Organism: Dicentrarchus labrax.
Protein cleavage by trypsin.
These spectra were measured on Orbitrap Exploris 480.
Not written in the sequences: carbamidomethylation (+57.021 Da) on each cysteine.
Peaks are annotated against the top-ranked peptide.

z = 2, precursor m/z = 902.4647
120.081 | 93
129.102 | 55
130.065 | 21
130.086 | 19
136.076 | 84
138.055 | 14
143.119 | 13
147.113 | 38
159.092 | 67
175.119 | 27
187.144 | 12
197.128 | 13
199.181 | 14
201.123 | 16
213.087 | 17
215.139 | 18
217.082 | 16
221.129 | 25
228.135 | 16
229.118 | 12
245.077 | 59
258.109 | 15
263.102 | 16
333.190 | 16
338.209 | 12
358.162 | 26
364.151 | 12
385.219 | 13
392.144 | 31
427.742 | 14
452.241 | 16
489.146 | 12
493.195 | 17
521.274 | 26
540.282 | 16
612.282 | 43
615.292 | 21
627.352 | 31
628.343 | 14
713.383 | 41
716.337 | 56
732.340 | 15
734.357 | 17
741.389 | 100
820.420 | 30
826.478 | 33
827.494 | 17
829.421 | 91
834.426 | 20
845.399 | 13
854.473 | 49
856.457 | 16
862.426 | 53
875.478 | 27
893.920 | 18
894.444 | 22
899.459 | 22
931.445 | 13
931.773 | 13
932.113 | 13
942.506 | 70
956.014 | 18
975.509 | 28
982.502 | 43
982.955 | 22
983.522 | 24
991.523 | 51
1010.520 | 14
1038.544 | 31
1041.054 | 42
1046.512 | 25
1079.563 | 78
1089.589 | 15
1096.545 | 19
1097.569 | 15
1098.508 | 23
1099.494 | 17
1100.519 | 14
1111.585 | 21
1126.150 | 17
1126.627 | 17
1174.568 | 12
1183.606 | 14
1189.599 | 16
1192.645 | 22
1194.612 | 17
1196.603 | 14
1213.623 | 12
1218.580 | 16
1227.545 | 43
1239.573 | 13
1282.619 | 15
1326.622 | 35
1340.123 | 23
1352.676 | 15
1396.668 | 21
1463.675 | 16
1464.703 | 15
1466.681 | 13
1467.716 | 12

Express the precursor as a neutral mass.
Using (m/z − 1.00728) × 2, the mass is 1802.915 Da.

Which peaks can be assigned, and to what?
y1 +R: 175.119
y4 +YYN: 615.292
y5 +T: 716.337
y6 +I: 829.421
y7 +I: 942.506
y8 +H: 1079.563
y8 2+: 540.282
y9 +L: 1192.645
b3 +[Gln->pyro-Glu]-QLL: 338.209
b5 +NC: 612.282
b7 +LH: 862.426
b8 +I: 975.509
b7-NH3: 845.399
a2: 197.128
a7: 834.426
immonium Y: 136.076

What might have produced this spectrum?
[Gln->pyro-Glu]-QLLNCLHIITYYNR 0.99

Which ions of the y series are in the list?
y1, y4, y5, y6, y7, y8 and y9.